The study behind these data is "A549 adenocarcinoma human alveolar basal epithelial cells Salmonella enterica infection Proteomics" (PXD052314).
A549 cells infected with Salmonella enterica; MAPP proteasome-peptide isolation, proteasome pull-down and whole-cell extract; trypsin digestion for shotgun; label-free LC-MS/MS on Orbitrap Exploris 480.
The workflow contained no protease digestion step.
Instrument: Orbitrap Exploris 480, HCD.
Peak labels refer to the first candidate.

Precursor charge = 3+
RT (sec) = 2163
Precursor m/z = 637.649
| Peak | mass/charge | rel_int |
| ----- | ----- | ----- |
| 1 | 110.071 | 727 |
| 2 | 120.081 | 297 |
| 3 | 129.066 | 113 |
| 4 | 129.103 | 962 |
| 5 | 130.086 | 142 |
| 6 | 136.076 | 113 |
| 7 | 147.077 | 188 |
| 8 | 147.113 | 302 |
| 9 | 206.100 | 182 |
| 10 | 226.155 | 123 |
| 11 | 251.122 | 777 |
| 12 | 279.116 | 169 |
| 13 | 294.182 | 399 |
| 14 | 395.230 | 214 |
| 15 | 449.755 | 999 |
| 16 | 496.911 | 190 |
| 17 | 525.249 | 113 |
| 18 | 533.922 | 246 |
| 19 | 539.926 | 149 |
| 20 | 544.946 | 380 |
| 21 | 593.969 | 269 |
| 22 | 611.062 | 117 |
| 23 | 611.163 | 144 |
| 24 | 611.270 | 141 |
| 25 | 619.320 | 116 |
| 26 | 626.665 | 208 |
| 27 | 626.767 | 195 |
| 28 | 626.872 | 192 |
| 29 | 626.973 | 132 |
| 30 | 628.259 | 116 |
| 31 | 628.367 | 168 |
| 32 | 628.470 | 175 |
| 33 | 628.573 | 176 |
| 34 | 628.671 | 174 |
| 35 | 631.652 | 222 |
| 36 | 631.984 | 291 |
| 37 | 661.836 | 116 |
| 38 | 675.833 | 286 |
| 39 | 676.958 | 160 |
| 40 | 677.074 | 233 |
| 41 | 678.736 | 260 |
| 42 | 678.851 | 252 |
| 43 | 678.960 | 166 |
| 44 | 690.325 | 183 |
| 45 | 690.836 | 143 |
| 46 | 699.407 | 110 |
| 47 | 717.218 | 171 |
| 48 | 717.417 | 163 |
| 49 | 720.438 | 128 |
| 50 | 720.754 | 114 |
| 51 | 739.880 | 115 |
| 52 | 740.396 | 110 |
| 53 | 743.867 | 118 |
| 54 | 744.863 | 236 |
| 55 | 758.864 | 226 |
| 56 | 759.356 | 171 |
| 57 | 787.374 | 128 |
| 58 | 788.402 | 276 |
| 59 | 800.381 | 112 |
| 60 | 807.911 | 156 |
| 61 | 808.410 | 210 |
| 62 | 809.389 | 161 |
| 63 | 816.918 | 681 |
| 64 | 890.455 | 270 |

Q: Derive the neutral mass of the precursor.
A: 1909.925 Da, which is the difference m/z − 1.00728 multiplied by 3.

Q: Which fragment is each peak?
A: 110.07 immonium H; 120.08 immonium F; 129.07 GA internal; 129.10 y1-H2O; 130.09 y1-NH3; 147.11 y1; 226.16 PK internal; 251.12 a2; 279.12 b2; 294.18 y2; 395.23 y3; 544.95 y16³⁺; 593.97 y17³⁺; 619.32 y5; 631.65 p-H2O³⁺; 631.98 p-H2O³⁺ iso1; 675.83 y13²⁺; 690.33 b14²⁺; 739.88 y14²⁺; 758.86 b15²⁺; 788.40 y15²⁺; 800.38 b16-H2O²⁺; 807.91 y16-H2O²⁺; 808.41 y16-NH3²⁺; 809.39 b16²⁺; 816.92 y16²⁺; 890.46 y17²⁺

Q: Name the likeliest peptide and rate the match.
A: MFGPKGFGRGGAESHTFK (secure, 99%)